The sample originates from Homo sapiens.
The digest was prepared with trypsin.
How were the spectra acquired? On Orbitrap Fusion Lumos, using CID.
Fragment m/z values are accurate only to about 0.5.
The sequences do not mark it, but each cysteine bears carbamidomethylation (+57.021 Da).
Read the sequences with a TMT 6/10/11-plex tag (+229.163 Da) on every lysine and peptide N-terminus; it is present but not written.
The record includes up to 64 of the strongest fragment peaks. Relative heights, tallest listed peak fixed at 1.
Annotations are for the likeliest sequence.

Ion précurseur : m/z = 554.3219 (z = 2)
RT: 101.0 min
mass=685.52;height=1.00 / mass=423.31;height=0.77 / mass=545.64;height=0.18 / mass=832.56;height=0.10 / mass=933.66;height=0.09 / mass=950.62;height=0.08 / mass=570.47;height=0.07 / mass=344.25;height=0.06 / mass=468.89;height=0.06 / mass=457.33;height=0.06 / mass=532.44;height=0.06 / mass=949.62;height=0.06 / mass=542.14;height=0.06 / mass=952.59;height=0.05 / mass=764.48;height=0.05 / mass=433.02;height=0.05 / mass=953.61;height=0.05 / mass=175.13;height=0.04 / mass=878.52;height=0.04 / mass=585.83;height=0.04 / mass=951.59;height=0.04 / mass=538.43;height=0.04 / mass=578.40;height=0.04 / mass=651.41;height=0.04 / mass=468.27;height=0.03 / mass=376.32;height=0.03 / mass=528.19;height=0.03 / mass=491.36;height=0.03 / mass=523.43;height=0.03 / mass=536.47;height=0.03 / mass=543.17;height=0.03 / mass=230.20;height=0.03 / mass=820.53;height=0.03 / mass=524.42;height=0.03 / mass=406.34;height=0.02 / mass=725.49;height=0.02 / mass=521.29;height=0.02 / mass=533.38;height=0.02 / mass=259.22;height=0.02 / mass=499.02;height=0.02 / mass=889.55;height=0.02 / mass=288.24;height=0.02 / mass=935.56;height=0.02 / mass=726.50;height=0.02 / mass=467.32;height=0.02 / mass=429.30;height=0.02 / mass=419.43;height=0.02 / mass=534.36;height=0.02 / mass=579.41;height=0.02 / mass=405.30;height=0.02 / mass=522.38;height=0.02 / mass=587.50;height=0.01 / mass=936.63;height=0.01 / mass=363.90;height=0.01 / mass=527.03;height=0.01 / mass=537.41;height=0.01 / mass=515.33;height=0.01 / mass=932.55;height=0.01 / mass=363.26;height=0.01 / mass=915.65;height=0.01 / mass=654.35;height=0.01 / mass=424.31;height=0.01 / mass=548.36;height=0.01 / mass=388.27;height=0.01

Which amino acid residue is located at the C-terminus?
The residue is arginine (R).

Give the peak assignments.
| m/z | ion |
|---|---|
| 175.13 | y1 |
| 259.22 | y2-NH3 |
| 344.25 | b1 |
| 406.34 | y3-NH3 |
| 423.31 | y3 |
| 424.31 | y3 isotope |
| 457.33 | b2 |
| 521.29 | y4-NH3 |
| 538.43 | y4 |
| 545.64 | prec-H2O++ |
| 570.47 | b3 |
| 651.41 | y5 |
| 685.52 | b4 |
| 764.48 | y6 |
| 832.56 | b5 |
| 933.66 | b6 |

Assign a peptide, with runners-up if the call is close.
NLLDFTR
Confidence: 99%